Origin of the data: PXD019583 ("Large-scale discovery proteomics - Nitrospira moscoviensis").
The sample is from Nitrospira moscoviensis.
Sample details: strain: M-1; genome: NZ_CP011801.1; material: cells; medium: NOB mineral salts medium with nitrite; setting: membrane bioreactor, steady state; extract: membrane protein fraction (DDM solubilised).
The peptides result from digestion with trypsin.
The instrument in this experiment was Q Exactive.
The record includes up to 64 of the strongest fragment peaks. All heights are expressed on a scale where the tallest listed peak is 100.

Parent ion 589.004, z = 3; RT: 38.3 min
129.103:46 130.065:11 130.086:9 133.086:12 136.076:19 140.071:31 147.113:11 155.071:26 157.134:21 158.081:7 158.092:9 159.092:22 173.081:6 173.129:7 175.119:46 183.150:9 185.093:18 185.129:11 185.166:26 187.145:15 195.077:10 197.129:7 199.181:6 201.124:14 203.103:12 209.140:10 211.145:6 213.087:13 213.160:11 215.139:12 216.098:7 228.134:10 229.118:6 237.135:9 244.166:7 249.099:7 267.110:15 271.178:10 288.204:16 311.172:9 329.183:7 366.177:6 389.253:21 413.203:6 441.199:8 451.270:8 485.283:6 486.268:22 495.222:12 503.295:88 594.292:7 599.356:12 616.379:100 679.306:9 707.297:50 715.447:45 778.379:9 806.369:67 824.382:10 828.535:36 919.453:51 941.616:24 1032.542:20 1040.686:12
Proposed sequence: ETDLEHVILVLNTIR [almost certain, 99%]
Modifications: none
Formula: C78H133N21O25
Monoisotopic mass: 1763.9781 Da
Matched intensity: 72%
Cleavages seen: 9 of 14
Protein's organism: Nitrospira moscoviensis
Order not fixed by the main ion series: E1-H6
Peak assignments: 616.379: y5 | 503.295: y4 | 806.369: b7-H2O | 919.453: b8-H2O | 707.297: b6-H2O | 175.119: y1 | 715.447: y6 | 828.535: y7 | 185.166: internal VI-CO | 941.616: y8 | 486.268: y4-NH3 | 389.253: y3 | 1032.542: b9-H2O | 288.204: y2 | 187.145: internal TI-CO | 267.110: internal EH | 201.124: internal DL-CO | 213.087: b2-H2O | 203.103: a2 | 1040.686: y9 | 495.222: internal DLEH | 215.139: internal TI | 599.356: y5-NH3 | 213.160: internal VI | 271.178: y2-NH3 | 824.382: b7 | 228.134: internal LN | 209.140: internal HV-CO | 237.135: internal HV | 311.172: internal LNT-H2O | 158.092: y1-NH3 | 441.199: b4-H2O | 249.099: internal EH-H2O | 216.098: internal NT | 329.183: internal LNT | 197.129: internal TI-H2O | 366.177: internal EHV | 485.283: y4-H2O | 229.118: internal DL